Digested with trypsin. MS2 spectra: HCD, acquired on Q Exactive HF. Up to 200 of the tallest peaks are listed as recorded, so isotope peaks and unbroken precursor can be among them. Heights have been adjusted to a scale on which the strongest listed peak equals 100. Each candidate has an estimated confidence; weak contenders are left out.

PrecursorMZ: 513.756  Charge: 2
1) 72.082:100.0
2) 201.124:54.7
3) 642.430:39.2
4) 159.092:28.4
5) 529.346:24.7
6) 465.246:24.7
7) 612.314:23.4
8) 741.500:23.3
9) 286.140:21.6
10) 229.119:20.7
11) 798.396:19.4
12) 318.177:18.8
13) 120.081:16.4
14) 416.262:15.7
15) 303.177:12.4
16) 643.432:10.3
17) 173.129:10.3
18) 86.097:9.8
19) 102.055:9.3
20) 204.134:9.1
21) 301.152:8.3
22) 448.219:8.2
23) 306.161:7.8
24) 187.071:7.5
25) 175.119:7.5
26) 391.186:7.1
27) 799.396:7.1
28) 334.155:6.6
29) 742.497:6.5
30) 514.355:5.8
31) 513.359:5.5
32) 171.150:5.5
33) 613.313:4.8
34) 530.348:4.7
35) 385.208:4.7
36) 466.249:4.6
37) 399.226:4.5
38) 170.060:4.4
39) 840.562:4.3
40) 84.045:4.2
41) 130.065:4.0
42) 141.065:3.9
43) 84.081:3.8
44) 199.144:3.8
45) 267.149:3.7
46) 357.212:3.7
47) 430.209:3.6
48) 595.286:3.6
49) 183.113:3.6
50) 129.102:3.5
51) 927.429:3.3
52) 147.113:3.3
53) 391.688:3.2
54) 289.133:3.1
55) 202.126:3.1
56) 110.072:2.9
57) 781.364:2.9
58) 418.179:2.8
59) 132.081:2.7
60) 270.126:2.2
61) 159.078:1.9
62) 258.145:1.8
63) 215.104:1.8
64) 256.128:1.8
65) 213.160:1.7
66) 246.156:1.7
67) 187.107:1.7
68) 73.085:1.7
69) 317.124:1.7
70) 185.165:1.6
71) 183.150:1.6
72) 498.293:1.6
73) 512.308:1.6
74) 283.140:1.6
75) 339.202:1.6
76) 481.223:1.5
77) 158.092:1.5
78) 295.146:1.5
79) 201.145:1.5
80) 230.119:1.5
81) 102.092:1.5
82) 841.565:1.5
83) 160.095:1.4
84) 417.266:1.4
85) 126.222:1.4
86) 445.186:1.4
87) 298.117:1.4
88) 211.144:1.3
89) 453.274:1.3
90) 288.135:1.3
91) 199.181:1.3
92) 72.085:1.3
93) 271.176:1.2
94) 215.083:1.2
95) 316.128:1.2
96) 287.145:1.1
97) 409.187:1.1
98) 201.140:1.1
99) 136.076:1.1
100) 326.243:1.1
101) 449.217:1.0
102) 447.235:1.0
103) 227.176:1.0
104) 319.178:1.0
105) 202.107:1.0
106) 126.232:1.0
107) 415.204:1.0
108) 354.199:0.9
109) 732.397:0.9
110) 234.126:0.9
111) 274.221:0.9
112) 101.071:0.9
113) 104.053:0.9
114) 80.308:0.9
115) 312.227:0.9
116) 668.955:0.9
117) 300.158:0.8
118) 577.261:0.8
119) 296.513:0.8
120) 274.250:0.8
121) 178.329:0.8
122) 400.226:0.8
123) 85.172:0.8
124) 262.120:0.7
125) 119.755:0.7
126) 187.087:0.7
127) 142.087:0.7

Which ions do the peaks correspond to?
72.08 → Imm-V
73.09 → Imm-V iso1
84.05 → Imm-E-18
84.08 → Imm-K-17
102.06 → Imm-E
120.08 → Imm-F
129.10 → y(1)-18
147.11 → y(1)
159.09 → Imm-W
160.10 → Imm-W iso1
187.11 → y(2)-17
201.12 → a(2)
204.13 → y(2)
229.12 → b(2)
230.12 → b(2) iso1
234.13 → internal FN-28
262.12 → internal FN
267.15 → internal FF-28
288.14 → internal EW-28
295.15 → internal FF
298.12 → internal EW-18
301.15 → y(3)-17
306.16 → internal WF-28
316.13 → internal EW
318.18 → y(3)
319.18 → y(3) iso1
334.16 → internal WF
391.19 → y(6)-17(2+)
391.69 → y(6)-17(2+) iso1
409.19 → internal FFN
447.24 → y(4)-18
448.22 → y(4)-17
465.25 → y(4)
466.25 → y(4) iso1
481.22 → internal WFF
595.29 → y(5)-17
612.31 → y(5)
613.31 → y(5) iso1
781.36 → y(6)-17
798.40 → y(6)
799.40 → y(6) iso1
927.43 → y(7)

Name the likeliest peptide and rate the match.
VEWFFNGK (near certain)

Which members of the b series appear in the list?
b2.

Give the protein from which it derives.
Titin (sls, Q9I7U4), residues 3988 to 3995 (shared; other genes: 1).

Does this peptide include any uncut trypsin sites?
Missed cleavages: none.

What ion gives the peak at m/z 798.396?
The signal at m/z 798.396 corresponds to y(6), namely the last 6 residues (WFFNGK), charge 1+.